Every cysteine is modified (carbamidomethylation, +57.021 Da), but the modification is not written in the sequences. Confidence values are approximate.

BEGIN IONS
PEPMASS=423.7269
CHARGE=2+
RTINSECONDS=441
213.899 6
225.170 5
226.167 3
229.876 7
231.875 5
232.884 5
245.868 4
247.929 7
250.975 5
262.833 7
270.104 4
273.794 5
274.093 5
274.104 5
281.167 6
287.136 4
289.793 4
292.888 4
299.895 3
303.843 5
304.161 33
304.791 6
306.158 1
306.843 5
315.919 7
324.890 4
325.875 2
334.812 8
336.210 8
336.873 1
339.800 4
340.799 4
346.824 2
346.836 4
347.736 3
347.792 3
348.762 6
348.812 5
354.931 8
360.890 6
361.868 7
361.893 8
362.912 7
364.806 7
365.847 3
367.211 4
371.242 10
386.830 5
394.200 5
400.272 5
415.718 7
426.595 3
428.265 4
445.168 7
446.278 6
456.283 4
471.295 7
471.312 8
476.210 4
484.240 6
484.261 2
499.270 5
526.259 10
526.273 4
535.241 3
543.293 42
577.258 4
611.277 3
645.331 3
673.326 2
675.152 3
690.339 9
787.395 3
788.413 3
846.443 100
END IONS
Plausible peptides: {"RLTGDER": "near certain, 99%"}
Theoretical neutral mass: 845.4355 Da | Explained intensity: 43% | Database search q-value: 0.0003 | Protein: Bifunctional uridylyltransferase/uridylyl-removing enzyme (glnD, B8GWX0) | Protein positions: 184-190 | Observed mass: 845.439 Da | Stretches of unproven order: E6-R7
Identified fragments: 274.104 int TGD, 287.136 y2-NH3, 304.161 y2, 371.242 b3, 428.265 b4, 476.210 y4, 526.259 b5-NH3, 543.293 b5, 577.258 y5, 673.326 y6-NH3, 690.339 y6, 846.443 precursor

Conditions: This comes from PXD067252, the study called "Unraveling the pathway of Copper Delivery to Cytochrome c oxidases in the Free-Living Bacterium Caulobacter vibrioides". The sample under study is from Caulobacter vibrioides NA1000. Experimental condition: strain: NA1000; material: whole cells. Peptides were produced with trypsin as the protease. Instrument for these spectra: timsTOF Pro.